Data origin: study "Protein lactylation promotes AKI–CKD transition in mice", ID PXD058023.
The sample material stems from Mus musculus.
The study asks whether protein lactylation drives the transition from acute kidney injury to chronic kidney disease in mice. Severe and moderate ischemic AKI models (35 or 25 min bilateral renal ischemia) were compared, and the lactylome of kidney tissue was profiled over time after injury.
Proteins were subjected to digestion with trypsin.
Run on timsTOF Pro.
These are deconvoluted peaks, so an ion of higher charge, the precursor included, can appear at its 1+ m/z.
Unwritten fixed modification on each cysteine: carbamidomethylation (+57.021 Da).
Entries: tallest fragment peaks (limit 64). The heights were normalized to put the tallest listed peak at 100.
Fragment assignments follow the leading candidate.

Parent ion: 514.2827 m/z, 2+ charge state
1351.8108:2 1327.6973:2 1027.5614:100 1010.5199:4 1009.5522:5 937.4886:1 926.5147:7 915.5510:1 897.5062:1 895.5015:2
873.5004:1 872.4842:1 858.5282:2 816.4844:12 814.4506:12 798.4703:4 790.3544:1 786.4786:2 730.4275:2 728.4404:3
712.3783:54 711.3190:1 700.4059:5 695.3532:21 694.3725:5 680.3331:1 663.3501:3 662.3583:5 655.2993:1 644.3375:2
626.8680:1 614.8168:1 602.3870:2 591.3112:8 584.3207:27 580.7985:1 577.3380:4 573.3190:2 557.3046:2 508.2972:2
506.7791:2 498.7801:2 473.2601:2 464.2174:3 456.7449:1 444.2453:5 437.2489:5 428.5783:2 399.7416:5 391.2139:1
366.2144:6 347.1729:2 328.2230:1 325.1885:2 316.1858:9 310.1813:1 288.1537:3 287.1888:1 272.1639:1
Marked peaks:
366.2144  y3
437.2489  y4
584.3207  y5
712.3783  y6
926.5147  y7
316.1858  b2
444.2453  b3
591.3112  b4
662.3583  b5
872.4842  b7
695.3532  y6-NH3
644.3375  b5-H2O
1027.5614  precursor
347.1729  int. QFA
Peptide candidates:
1) TK(hib)QFAPIH	90%
Formula: C48H74N12O13
Monoisotopic mass: 1026.5498 Da
Error: +1.0 ppm
Share of listed intensity explained: 69%
Cleavages seen: 6 of 7
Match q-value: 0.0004
Protein: ATP synthase F(1) complex catalytic subunit beta, mitochondrial (Atp5f1b, P56480)
Residues: 160-167
Taxon: Mus musculus